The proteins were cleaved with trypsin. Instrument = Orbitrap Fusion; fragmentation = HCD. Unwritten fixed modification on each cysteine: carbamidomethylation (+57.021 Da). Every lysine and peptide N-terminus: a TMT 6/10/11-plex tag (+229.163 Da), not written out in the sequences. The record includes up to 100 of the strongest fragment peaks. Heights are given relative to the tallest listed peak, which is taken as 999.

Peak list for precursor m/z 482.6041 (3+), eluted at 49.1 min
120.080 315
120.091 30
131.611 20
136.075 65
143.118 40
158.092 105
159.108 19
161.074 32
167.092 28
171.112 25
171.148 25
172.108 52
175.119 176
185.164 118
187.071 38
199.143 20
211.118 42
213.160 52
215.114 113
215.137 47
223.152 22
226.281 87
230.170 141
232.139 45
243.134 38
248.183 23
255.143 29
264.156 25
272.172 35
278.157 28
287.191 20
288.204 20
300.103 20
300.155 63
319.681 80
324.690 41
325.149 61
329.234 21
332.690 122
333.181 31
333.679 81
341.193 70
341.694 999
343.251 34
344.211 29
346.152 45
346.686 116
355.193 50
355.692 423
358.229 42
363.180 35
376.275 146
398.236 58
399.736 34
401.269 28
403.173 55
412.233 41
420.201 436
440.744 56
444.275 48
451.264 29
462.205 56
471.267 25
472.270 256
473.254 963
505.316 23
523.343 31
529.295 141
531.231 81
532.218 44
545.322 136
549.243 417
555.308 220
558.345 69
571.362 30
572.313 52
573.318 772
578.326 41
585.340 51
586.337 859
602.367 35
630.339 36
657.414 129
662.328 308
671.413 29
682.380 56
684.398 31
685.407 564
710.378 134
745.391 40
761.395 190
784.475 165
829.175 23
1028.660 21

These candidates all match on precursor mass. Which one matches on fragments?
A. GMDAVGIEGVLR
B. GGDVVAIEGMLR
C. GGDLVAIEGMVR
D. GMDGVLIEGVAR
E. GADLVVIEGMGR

E, that is, GADLVVIEGMGR. Ion matches (b and y): 3 for A, 4 for B, 4 for C, 2 for D and 13 for E.

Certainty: confident, 99%
Peak identities:
mz,ion
158.092,y1-NH3
171.148,VV-CO internal
175.119,y1
185.164,LV-CO internal
187.071,AD internal
199.143,VV internal
213.160,LV internal
215.114,y2-NH3
215.137,IE-CO internal
230.170,cleaved tag
232.139,y2
243.134,IE internal
287.191,b1
300.155,ADL internal
346.152,y3-NH3
358.229,b2
363.180,y3
403.173,y4-NH3
420.201,y4
473.254,b3
531.231,y5-H2O
532.218,y5-NH3
549.243,y5
558.345,a4
586.337,b4
657.414,a5
662.328,y6
685.407,b5
761.395,y7
784.475,b6